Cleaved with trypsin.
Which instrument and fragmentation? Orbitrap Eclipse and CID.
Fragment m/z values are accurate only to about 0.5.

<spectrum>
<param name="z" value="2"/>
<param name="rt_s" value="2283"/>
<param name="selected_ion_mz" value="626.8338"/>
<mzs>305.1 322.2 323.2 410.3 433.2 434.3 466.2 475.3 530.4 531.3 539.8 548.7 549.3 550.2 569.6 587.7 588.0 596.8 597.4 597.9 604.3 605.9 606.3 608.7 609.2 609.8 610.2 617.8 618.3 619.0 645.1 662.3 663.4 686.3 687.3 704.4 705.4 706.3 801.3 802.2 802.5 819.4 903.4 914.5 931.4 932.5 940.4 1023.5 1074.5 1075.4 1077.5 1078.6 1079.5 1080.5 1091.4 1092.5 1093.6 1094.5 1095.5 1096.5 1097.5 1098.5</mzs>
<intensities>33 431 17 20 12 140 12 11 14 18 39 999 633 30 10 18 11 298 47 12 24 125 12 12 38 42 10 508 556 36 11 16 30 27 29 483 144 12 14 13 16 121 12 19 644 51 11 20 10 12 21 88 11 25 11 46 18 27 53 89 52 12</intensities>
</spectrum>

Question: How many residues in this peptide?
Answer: Its length is 7 residues.

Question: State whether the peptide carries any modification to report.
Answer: Yes. Mods: a TMTpro tag on the N-terminus.

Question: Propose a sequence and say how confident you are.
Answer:
- (+304.21)-EDRPEFR 99%

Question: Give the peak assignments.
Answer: 305.1 y2-17; 322.2 y2; 434.3 b1; 539.8 b6^2; 549.3 b2; 550.2 b2 13C; 617.8 p-18^2; 686.3 y5-18; 704.4 y5; 705.4 b3; 706.3 b3 13C; 819.4 y6; 931.4 b5; 932.5 b5 13C; 1078.6 b6; 1079.5 b6 13C

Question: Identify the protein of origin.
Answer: Large ribosomal subunit protein uL30 (rpmD, A0A291QDP3), residues 38 to 44.

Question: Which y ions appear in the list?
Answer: y2, y5 and y6.